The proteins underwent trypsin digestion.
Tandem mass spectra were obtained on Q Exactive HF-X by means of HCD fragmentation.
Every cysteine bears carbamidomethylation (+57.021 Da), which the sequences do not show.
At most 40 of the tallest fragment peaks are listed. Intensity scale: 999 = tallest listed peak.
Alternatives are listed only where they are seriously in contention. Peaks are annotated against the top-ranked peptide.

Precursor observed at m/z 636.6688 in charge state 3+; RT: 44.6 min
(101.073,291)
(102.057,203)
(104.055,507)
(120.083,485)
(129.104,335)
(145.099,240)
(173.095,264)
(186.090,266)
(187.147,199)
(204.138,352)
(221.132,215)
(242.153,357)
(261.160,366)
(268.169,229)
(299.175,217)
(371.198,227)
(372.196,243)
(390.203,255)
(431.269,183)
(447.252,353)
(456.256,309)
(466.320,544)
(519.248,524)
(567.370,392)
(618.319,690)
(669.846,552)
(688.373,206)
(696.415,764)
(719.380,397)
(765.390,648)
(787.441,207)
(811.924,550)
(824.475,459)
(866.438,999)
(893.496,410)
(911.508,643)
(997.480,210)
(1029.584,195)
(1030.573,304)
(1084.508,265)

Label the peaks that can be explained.
261.160 [y2 +NK], 390.203 [y3 +E], 519.248 [y4 +E], 618.319 [y5 +V], 765.390 [y6 +F], 866.438 [y7 +T], 997.480 [y8 +M], 1084.508 [y9 +S], 466.320 [b4], 567.370 [b5 +T], 696.415 [b6 +E], 824.475 [b7 +Q], 911.508 [b8 +S], 456.256 [b8++], 129.104 [y1-H2O], 372.196 [y3-H2O], 893.496 [b8-H2O], 447.252 [b8-H2O++], 101.073 [Q immonium], 102.057 [E immonium], 104.055 [M immonium], 120.083 [F immonium]

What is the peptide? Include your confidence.
1) RPVITEQSMTFVEENK, confident

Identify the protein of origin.
Large ribosomal subunit protein uL23 (rplW, A0A1D2LV84, Brochothrix thermosphacta), residues 9 to 24.

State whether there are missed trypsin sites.
No, none.